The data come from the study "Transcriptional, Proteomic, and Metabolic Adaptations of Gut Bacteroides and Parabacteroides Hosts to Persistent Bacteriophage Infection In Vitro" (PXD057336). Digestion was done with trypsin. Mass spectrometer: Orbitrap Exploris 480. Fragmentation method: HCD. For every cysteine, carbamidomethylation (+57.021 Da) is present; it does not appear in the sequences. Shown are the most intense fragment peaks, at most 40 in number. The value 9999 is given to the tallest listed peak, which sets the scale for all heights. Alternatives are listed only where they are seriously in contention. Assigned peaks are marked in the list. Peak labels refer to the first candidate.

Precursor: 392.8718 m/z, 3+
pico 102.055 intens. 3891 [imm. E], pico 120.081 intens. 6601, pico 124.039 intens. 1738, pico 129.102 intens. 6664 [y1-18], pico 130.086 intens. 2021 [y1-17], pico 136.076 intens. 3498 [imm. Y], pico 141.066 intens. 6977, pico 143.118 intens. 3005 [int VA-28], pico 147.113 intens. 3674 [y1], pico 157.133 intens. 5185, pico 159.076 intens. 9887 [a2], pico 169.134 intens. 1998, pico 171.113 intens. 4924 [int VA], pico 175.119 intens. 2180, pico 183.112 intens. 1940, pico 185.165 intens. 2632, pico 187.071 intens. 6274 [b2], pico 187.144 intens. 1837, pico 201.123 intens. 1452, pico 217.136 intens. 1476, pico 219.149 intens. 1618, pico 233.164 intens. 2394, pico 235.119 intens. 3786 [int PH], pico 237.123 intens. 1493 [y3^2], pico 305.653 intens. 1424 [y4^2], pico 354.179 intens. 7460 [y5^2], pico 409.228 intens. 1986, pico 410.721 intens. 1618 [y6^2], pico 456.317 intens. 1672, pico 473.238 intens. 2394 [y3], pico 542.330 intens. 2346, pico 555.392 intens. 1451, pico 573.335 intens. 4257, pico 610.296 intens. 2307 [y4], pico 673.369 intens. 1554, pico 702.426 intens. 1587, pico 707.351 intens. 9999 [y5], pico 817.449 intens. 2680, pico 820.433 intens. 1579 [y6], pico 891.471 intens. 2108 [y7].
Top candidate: GEVALPHYYK
Confidence in the match: 99%
Molecular formula: C56H81N13O15; Monoisotopic mass: 1175.5975 Da; Precursor error: -3.3 ppm; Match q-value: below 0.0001; Neutral mass: 1175.594 Da; Order taken from the database: G1-E2